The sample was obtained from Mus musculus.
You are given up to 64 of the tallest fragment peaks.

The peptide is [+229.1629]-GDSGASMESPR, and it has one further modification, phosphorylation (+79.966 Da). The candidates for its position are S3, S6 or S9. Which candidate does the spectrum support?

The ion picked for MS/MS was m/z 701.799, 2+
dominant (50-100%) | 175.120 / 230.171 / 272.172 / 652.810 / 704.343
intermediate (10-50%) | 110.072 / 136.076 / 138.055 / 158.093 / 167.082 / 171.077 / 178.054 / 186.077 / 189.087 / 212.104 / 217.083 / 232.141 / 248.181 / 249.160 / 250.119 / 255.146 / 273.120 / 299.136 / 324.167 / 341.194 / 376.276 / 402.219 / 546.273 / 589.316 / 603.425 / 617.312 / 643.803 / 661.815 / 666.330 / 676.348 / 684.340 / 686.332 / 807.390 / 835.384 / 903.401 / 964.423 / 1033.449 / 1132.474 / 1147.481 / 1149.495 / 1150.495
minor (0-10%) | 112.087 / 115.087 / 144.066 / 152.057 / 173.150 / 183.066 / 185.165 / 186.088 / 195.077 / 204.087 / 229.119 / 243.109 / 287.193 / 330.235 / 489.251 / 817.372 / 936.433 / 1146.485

Compatible with b6+ at 704.343, b7+ at 835.384 and b8+ at 964.423: S9. Not compatible: S6. ion(s): b5+ at 617.312, b6+ at 704.343 and b7+ at 835.384 | fits: S9 | does not fit: S3. Modified at S9: [+229.1629]-GDSGASMES[+79.9663]PR.

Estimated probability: 0.99
Peaks accounted for:
y1+	175.120
y2+	272.172
b1+	287.193
b2+	402.219
b3+	489.251
b4+	546.273
b5+	617.312
b6+	704.343
b7+	835.384
b8+	964.423
y1-NH3+	158.093
y2-NH3+	255.146
y3-H3PO4+	341.194
y9-H3PO4+	903.401
b6-H2O+	686.332
b7-H2O+	817.372
b9-H3PO4+	1033.449
a5+	589.316
a6+	676.348
a7+	807.390
a8+	936.433
p-H3PO4++	652.810
R-NH3 immonium	112.087
intact tag	230.171